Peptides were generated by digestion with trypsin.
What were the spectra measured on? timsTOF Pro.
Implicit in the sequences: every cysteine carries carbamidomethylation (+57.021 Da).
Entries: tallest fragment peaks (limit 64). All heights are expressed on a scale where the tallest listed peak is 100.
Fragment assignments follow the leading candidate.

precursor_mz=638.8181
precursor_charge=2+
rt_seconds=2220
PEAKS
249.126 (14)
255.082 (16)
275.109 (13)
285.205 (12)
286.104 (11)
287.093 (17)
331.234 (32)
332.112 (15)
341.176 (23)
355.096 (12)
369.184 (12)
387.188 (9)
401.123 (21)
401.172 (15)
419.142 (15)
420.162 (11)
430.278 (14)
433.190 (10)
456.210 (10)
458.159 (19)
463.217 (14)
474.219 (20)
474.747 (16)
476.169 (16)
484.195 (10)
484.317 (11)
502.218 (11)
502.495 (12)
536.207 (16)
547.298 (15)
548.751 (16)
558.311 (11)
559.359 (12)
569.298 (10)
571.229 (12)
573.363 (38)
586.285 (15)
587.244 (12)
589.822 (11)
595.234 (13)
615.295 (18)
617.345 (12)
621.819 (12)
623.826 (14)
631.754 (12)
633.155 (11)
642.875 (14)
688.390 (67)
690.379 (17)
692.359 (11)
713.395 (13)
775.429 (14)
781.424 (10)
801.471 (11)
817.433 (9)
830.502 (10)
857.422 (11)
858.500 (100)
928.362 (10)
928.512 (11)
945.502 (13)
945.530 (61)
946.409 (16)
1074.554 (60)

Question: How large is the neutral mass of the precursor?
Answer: M = (m/z − 1.00728) × 2 = 1275.622 Da.

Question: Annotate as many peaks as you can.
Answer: 331.234 is y3, 332.112 is b3, 387.188 is int. ESGL, 401.123 is b4-H2O, 419.142 is b4, 458.159 is b5-H2O, 476.169 is b5, 571.229 is b6-H2O, 573.363 is y5, 586.285 is y11-H2O++, 688.390 is y6, 801.471 is y7, 858.500 is y8, 928.512 is y9-NH3, 945.530 is y9, 946.409 is b9, 1074.554 is y10

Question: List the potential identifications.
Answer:
1) SDESGLDELLAK [99%]